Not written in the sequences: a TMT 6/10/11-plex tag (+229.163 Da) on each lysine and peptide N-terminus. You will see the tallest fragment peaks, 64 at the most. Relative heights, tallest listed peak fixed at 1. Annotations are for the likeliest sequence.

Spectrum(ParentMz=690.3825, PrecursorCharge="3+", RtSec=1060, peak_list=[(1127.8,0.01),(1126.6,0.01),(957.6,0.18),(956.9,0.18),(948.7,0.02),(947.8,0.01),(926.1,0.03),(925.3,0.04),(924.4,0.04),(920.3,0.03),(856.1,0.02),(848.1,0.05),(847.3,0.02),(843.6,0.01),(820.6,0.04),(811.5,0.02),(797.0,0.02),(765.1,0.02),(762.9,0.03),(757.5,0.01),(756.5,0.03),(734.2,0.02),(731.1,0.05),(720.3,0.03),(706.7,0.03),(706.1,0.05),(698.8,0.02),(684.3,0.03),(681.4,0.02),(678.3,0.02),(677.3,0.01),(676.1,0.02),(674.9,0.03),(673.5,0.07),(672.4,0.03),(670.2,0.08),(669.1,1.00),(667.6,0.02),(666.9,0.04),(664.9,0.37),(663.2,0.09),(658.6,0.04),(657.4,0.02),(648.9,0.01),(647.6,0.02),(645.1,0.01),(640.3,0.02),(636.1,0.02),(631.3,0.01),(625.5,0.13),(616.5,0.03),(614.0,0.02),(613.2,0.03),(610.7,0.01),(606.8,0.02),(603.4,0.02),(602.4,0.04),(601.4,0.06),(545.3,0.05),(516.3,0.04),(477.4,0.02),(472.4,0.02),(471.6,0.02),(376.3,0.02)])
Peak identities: y4 (673.5), y8 2+ (762.9), b3 +AED (545.3), b5 2+ +KE (516.3), b6 2+ +W[Dioxidation] (625.5)
ID: AEDKEW[Dioxidation]M[Oxidation]PVTK [unlikely, 25%]
Neutral mass: 2068.126 Da

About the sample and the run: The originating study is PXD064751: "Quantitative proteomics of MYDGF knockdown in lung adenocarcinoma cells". The sample analysed here came from Homo sapiens. The sample was digested using trypsin. Tandem mass spectra were obtained on Orbitrap Fusion Lumos by means of CID fragmentation. Fragment tolerance: 0.5 m/z.